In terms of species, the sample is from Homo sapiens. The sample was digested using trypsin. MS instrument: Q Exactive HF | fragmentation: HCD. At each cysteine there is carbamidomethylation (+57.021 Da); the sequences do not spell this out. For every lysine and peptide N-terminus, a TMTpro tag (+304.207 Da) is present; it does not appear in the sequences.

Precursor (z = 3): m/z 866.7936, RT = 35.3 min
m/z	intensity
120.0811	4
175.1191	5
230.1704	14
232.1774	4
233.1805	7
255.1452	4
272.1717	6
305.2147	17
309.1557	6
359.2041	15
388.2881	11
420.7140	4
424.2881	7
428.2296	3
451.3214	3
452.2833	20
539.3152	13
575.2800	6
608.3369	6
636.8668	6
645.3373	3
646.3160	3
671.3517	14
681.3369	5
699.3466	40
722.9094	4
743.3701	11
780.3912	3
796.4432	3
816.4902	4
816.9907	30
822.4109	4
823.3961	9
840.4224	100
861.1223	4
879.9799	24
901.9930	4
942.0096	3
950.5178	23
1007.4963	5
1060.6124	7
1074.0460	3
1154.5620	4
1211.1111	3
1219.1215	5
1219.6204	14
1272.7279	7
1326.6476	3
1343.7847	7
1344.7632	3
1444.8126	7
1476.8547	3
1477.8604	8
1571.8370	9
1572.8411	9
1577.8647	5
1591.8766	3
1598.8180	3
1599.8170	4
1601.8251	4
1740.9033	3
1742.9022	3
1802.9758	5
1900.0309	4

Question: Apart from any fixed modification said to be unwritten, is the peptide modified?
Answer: No modification to report.

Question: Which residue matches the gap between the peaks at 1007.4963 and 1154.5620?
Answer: A difference of 147.0657 is observed; it matches phenylalanine (F), residue mass 147.0684.

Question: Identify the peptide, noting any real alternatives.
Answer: FSCPPNFTAKPPASESPR
Confidence in the match: high
Other candidates: -

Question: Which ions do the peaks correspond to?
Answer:
immonium F: 120.0811
y1: 175.1191
y2-NH3: 255.1452
y2: 272.1717
intact tag: 305.2147
int(PPN): 309.1557
y3: 359.2041
y8(2+): 420.7140
a1: 424.2881
b1: 452.2833
b2: 539.3152
y5: 575.2800
y9(2+): 636.8668
y6: 646.3160
a3: 671.3517
b3-H2O: 681.3369
b3: 699.3466
y11(2+): 722.9094
y7: 743.3701
y12(2+): 796.4432
y8-H2O: 822.4109
y8-NH3: 823.3961
y8: 840.4224
parent-NH3(3+): 861.1223
b10(2+): 879.9799
y14(2+): 901.9930
y15-NH3(2+): 942.0096
y15(2+): 950.5178
b6: 1007.4963
y17(2+): 1074.0460
b7: 1154.5620
y9: 1272.7279
b9: 1326.6476
y11: 1444.8126
y12: 1591.8766
y14: 1802.9758
y15: 1900.0309

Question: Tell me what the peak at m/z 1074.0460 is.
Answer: m/z 1074.0460 represents y17(2+), namely the last 17 residues (SCPPNFTAKPPASESPR), charge 2+.